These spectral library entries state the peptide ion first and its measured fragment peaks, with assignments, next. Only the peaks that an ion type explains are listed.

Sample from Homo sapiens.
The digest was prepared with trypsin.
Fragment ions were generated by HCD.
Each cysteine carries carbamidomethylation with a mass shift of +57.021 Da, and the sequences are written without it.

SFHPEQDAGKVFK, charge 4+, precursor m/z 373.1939
892.495 | 65 (y8)
764.434 | 91 (y7)
649.397 | 76 (y6)
598.260 | 63 (b5)
578.368 | 297 (y5)
559.798 | 484 (y10++)
551.293 | 62 (y10-NH3++)
502.264 | 60 (y9-H2O++)
470.191 | 235 (internal PEQD)
393.253 | 205 (y3)
363.669 | 66 (b6++)
354.158 | 232 (b3-H2O)
325.208 | 283 (y6++)
294.183 | 415 (y2)
276.171 | 64 (y2-H2O)
207.114 | 356 (a2)
147.114 | 444 (y1)
130.087 | 312 (y1-NH3)
129.103 | 999 (y1-H2O)
120.082 | 774 (F immonium)
110.072 | 945 (H immonium)
102.056 | 54 (E immonium)
101.072 | 164 (Q immonium)
Chance of being right: 99%

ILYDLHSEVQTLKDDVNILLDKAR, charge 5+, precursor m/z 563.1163
1299.652 | 58 (b11)
993.008 | 88 (b17++ 13C)
992.505 | 64 (b17++)
942.572 | 65 (y8)
828.534 | 85 (y7)
732.071 | 149 (y19+++)
715.452 | 500 (y6)
700.407 | 131 (y12++)
686.378 | 100 (y18+++)
636.353 | 78 (y11++)
602.366 | 999 (y5)
529.247 | 81 (internal YDLH)
489.281 | 475 (y4)
392.184 | 95 (internal LYD)
374.254 | 313 (y3)
358.229 | 135 (y6++)
301.685 | 98 (y5++)
279.100 | 54 (internal YD)
251.151 | 67 (internal LH)
246.157 | 56 (y2)
227.177 | 228 (b2)
199.182 | 785 (a2)
175.120 | 99 (y1)
136.077 | 221 (Y immonium)
110.072 | 211 (H immonium)
101.072 | 60 (Q immonium)
Chance of being right: 99%

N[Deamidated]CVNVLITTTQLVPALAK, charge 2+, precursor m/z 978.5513
1368.838 | 374 (y13)
1255.761 | 360 (y12)
1142.682 | 438 (y11)
1041.630 | 166 (y10)
940.569 | 87 (y9)
915.472 | 85 (b8)
814.404 | 200 (b7)
711.472 | 88 (y7)
701.317 | 212 (b6)
684.295 | 137 (b6-NH3)
598.398 | 187 (y6)
588.241 | 398 (b5)
571.214 | 153 (b5-NH3)
499.323 | 999 (y5)
489.174 | 164 (b4)
375.130 | 86 (b3)
353.217 | 112 (internal PALA)
313.186 | 105 (internal VNV)
282.180 | 135 (internal PAL)
276.064 | 209 (b2)
268.164 | 86 (internal VPA)
248.068 | 85 (a2)
218.149 | 79 (y2)
214.118 | 140 (internal VN)
169.096 | 121 (internal PA)
Chance of being right: 90%

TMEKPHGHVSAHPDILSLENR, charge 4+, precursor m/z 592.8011
1056.571 | 554 (y9)
959.517 | 299 (y8)
939.984 | 188 (y17++)
844.490 | 421 (y7)
763.353 | 137 (b7-H2O)
731.405 | 713 (y6)
712.703 | 172 (y19+++)
656.816 | 167 (b12++)
626.990 | 263 (y17+++)
618.321 | 999 (y5)
588.286 | 132 (b11++)
531.293 | 200 (y4)
528.788 | 302 (y9++)
509.240 | 538 (b14+++ 13C)
508.905 | 501 (b14+++)
418.204 | 169 (y3)
326.171 | 256 (internal PDI)
289.162 | 456 (y2)
233.096 | 251 (b2)
205.101 | 830 (a2)
175.119 | 238 (y1)
110.072 | 759 (H immonium)
Chance of being right: 99%